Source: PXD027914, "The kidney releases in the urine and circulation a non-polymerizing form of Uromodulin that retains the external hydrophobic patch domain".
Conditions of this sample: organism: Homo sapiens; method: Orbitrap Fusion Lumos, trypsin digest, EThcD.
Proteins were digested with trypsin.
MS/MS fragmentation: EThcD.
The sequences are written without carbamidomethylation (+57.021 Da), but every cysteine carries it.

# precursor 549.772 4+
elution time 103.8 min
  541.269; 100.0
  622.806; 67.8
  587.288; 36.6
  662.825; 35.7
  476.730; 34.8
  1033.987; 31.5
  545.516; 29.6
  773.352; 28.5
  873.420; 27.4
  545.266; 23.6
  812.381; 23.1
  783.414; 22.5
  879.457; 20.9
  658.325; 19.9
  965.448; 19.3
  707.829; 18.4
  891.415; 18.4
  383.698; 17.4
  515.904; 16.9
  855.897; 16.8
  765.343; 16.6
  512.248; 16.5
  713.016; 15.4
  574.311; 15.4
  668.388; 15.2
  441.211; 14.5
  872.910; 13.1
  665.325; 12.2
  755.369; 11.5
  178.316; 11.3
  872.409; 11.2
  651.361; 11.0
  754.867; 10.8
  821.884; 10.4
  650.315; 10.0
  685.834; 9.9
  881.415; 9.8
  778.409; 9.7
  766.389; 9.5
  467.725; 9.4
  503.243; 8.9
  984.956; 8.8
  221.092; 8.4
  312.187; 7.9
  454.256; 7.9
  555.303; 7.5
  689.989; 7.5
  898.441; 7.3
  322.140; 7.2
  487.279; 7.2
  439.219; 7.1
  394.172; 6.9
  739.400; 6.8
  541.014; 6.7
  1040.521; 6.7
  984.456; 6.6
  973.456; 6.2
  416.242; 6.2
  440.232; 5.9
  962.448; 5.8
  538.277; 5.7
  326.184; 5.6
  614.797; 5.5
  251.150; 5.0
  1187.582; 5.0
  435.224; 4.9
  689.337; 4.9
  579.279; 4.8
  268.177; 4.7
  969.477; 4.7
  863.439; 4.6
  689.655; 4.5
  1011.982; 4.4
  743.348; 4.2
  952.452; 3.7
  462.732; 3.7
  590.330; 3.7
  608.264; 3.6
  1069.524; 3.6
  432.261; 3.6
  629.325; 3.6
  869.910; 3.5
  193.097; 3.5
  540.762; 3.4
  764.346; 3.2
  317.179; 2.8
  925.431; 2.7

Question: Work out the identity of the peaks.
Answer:
432.261 y(3)
590.330 y(5)
587.288 y(10)++
622.806 y(11)++
658.325 y(12)++
439.219 y(12)+++
773.352 y(14)++
515.904 y(14)+++
973.456 y(17)++
416.242 z(3)
487.279 z(4)
574.311 z(5)
689.337 z(6)
873.420 z(8)
579.279 z(10)++
614.797 z(11)++
650.315 z(12)++
707.829 z(13)++
765.343 z(14)++
821.884 z(15)++
872.409 z(16)++
965.448 z(17)++
251.150 b(2)
538.277 b(4)
651.361 b(5)
326.184 b(5)++
766.389 b(6)
383.698 b(6)++
881.415 b(7)
441.211 b(7)++
952.452 b(8)
476.730 b(8)++
512.248 b(9)++
268.177 c(2)
454.256 c(3)
555.303 c(4)
668.388 c(5)
783.414 c(6)
898.441 c(7)
969.477 c(8)
1040.521 c(9)
1187.582 c(10)
662.825 c(11)++
754.867 c(13)++
812.381 c(14)++
855.897 c(15)++
891.415 c(16)++
984.456 c(17)++
1033.987 c(18)++
689.655 c(18)+++
764.346 y(14)-H2O++
317.179 b(5)-H2O++
467.725 b(8)-H2O++
503.243 b(9)-H2O++
545.266 precursor-H2O++++
545.516 precursor-NH3++++
689.989 c(18)+++ isotope
755.369 c(13)++ isotope
872.910 z(16)++ isotope
984.956 c(17)++ isotope

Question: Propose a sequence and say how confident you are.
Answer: LHWTLDDAAFHSPDSAWVK
Chance of being right: 90%